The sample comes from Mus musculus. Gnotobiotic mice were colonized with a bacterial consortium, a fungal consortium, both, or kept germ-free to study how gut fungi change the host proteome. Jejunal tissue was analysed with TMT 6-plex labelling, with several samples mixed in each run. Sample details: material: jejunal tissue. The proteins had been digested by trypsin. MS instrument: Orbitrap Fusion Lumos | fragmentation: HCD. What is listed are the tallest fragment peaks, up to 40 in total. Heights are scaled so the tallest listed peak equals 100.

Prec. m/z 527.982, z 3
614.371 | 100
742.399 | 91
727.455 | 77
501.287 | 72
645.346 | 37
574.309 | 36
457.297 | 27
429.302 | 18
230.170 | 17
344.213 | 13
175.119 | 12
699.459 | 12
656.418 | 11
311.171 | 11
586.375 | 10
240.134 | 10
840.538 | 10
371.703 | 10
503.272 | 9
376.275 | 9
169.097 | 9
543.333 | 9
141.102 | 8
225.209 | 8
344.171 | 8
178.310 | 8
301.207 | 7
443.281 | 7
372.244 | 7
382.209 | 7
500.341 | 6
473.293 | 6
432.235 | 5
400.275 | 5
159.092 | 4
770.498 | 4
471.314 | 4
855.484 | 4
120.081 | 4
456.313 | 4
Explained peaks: 175.119 y1 +R, 432.235 y3 +AW, 503.272 y4 +A, 574.309 y5 +A, 645.346 y6 +A, 742.399 y7 +P, 371.703 y7 2+, 855.484 y8 +L, 301.207 b1 +[TMT6plex]-A, 372.244 b2 +A, 501.287 b3 +E, 614.371 b4 +L, 727.455 b5 +L, 840.538 b6 +L, 344.171 y2-NH3, 473.293 a3, 586.375 a4, 699.459 a5, 141.102 int PA-CO, 169.097 int PA, 240.134 int PAA, 311.171 int PAAA, 382.209 int PAAAA, 159.092 immonium W, 230.170 tag ion
Peptide: [TMT6plex]-AAELLLPAAAAWR - 0.99
PTMs: a TMT 6/10/11-plex tag on the N-terminus; Elemental formula: C71[13C]4H121N18[15N]O18; Calculated monoisotopic mass: 1580.9242 Da; Share of listed intensity explained: 81%; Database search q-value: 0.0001; Organism: Mus musculus